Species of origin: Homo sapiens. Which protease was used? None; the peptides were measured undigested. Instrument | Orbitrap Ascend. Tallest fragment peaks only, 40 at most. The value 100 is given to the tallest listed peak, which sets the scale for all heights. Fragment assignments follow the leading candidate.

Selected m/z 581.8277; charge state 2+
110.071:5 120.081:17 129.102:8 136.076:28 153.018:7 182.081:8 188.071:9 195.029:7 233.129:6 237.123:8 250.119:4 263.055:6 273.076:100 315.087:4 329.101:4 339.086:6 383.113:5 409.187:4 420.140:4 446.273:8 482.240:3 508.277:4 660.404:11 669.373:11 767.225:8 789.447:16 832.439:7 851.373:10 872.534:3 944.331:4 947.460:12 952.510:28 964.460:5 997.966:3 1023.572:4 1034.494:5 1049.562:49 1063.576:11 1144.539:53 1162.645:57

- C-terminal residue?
  The residue is alanine (A).

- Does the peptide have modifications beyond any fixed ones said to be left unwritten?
  The answer is no.

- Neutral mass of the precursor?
  1161.641 Da, from (m/z − 1.00728) × 2.

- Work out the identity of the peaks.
  precursor 1162.645, y9 1049.562, Imm-Y 136.076, y8 952.510, y7 789.447, y6 660.404, y4 446.273

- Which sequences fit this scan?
  1) LPYETLISRA (near certain)
Another precursor seems to contribute: QSDYFRALY [z=2] - y1 182.081, y5 669.373, y6 832.439, y7 947.460, y8 1034.494